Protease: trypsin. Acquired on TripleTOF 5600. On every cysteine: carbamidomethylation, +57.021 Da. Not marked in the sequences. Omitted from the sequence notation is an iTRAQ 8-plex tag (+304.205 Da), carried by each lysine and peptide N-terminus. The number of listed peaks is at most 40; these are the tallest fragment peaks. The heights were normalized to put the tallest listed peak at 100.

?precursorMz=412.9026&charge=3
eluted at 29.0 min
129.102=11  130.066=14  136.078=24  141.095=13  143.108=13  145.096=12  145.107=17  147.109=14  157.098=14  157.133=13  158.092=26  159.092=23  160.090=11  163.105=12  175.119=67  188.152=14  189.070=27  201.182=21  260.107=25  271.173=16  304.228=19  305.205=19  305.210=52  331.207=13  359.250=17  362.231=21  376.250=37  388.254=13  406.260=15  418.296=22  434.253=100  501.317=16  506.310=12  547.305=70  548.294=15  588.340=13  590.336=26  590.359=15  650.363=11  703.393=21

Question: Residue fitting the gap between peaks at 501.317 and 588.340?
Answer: Observed 87.023, residue mass 87.032, matched to serine (S).

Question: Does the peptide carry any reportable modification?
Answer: No.

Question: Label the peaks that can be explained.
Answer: 175.12 is y1 +R, 331.21 is y3 +VG, 501.32 is y5 +GL, 588.34 is y6 +S, 158.09 is y1-NH3, 159.09 is imm(W)

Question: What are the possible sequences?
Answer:
  WGTSGLVGR | highly likely, 95%

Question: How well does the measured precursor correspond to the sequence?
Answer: Theory gives m/z 412.9049; the error is then -5.6 ppm.